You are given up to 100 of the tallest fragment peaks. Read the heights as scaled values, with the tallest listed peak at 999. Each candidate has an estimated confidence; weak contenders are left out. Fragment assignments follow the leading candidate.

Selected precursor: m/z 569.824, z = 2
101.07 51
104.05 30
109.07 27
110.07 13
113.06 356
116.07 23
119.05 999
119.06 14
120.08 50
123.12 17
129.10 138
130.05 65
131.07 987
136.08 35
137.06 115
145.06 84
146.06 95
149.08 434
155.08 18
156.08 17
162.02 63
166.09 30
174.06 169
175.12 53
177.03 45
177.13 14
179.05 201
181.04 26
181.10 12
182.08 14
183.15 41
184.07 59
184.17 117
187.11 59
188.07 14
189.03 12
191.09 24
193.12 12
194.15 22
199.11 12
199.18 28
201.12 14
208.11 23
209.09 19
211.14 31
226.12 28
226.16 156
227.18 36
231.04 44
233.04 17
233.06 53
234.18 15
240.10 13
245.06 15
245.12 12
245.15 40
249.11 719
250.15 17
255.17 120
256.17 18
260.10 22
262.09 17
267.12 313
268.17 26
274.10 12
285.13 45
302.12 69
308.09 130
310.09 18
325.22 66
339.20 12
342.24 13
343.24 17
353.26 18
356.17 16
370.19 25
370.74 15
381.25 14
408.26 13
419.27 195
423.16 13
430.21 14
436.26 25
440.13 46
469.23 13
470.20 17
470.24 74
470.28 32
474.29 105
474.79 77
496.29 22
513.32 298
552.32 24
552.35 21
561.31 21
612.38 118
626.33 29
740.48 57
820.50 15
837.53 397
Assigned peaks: 837.53 y7; 513.32 y4; 419.27 y7^2; 174.06 b1; 612.38 y5; 146.06 a1; 474.79 y8-NH3^2; 302.12 b2; 740.48 y6; 175.12 y1; 101.07 Q immonium; 104.05 M immonium; 626.33 b5; 496.29 y4-NH3; 561.31 p-NH3^2; 370.74 y6^2; 820.50 y7-NH3
Likeliest peptide: (ac)-MQPKVPQLR
Confidence: almost certain, 99%
Modified residues: acetylation on the N-terminus; Chemical formula: C50H87N15O13S; Explained intensity: 20%; Bond coverage: 6 of 8; Source protein: Sterol O-acyltransferase 2 (Soat2, O88908); Position in protein: 1-9; Organism: Mus musculus

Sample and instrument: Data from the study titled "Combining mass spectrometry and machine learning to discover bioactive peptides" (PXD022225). This one is from Mus musculus. Peptidome map of seven metabolically active mouse tissues (liver, muscle, ileum, brain, pancreas, epididymal and subcutaneous fat) from four diabetes-research mouse groups: leptin receptor-deficient db/db versus db/+ on C57BL/KS, and C57BL/6J on low-fat versus high-fat diet, with 12 animals per group. The data were used to train a machine learning model that ranks candidate bioactive peptides, some of which were then tested for function. Keep in mind that nobody digested this sample with a protease before measuring it. The fragmentation method was HCD.